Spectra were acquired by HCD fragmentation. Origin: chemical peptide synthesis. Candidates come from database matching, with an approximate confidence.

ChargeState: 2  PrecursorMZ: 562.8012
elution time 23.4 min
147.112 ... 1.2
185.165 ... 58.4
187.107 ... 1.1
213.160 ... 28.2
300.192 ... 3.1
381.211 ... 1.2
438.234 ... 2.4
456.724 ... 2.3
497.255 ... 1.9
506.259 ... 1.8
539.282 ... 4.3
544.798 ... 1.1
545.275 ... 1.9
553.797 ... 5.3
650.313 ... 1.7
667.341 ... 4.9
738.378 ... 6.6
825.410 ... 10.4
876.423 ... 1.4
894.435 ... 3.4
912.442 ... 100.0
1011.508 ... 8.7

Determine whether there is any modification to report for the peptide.
Modifications to report: none.

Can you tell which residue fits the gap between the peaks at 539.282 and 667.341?
With a residue mass of 128.059, glutamine (Q) matches the gap of 128.059.

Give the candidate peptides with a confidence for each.
IVSSAQTGSFK, 99%

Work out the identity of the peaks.
147.112,y1
185.165,a2
187.107,int(VS)
213.160,b2
300.192,b3
381.211,y3
438.234,y4
456.724,y9(2+)
497.255,y10-H2O(2+)
506.259,y10(2+)
539.282,y5
553.797,precursor-H2O(2+)
650.313,y6-NH3
667.341,y6
738.378,y7
825.410,y8
894.435,y9-H2O
912.442,y9
1011.508,y10

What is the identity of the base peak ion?
The peak at m/z 912.442 is y9: the last 9 residues (SSAQTGSFK), charge 1+.

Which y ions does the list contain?
y1, y3, y4, y5, y6, y7, y8, y9 and y10.

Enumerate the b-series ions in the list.
b2 and b3.

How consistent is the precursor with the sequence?
Theory gives m/z 562.8009; the error is then +0.5 ppm.